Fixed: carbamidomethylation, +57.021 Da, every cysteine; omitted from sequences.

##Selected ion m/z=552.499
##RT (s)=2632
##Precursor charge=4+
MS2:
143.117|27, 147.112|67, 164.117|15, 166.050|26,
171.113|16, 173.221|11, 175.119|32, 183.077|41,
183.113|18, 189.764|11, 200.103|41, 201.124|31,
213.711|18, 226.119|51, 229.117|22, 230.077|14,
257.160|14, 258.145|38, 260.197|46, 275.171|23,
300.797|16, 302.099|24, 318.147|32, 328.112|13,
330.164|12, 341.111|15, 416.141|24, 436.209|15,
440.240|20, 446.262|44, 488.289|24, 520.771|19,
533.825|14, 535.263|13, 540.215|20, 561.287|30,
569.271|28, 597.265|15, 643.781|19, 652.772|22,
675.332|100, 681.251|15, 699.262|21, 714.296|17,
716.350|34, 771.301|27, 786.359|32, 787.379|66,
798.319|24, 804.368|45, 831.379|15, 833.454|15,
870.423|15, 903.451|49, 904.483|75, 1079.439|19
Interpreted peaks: 147.11 is y1; 260.20 is y2; 302.10 is DGE internal; 328.11 is b3-H2O; 416.14 is ENDG internal; 446.26 is y4; 540.22 is b10^2; 561.29 is y5; 643.78 is b12-H2O^2; 652.77 is b12^2; 675.33 is y6; 681.25 is b6-H2O; 699.26 is b6; 786.36 is y7-H2O; 798.32 is b7; 804.37 is y7; 903.45 is y8; 1079.44 is b10
Proposed peptide: ESEHTDVHGSPQVENDGELK (99%)
Explained intensity: 40%
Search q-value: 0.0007
Taxon: Rattus norvegicus
Precursor neutral mass: 2205.967 Da
Residues whose order the peaks leave open: E1-D6, H8-S10, P11-Q12, G17-E18

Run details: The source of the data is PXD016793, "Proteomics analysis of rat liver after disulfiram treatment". Sampled organism(s): Rattus norvegicus. The sample: strain: Sprague-Dawley; material: liver; treatment: disulfiram; dose: 100 mg/kg body weight; medium: standard diet; time: 12 weeks. enzyme=trypsin. The mass spectrometer used was Q Exactive, with HCD as the fragmentation method.